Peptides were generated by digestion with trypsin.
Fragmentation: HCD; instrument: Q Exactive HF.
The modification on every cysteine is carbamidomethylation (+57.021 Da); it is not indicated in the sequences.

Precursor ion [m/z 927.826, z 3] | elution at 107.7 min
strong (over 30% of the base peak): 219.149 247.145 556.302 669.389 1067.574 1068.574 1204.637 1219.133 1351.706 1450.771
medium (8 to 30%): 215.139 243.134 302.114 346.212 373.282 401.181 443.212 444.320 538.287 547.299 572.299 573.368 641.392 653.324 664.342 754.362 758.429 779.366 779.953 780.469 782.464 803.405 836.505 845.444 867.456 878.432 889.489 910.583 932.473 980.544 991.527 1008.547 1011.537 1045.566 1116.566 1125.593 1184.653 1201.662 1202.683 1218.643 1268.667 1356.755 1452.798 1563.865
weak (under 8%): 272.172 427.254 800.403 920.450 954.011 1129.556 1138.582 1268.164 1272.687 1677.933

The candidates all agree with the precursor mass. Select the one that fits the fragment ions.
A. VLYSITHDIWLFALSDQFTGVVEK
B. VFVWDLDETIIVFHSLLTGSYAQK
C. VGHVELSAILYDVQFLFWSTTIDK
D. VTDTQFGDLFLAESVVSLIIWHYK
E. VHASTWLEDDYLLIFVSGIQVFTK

B. For the b and y ions, the match counts are 0 for A, 17 for B, 2 for C, 1 for D and 0 for E.

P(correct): 99%
Explained peaks:
b2+	247.145
a2+	219.149
y12+	1351.706
y13+	1450.771
y11+	1204.637
y10+ isotope	1068.574
y10+	1067.574
b3+	346.212
y14+	1563.865
y20++	1125.593
b21++	1218.643
y7+	754.362
y18++	1011.537
y8+	867.456
y22++ isotope	1268.667
y6+	653.324
VWD internal	401.181
y9+	980.544
y20-H2O++	1116.566
WD internal	302.114
TI internal	215.139
y16++	889.489
y17++	954.011
y22++	1268.164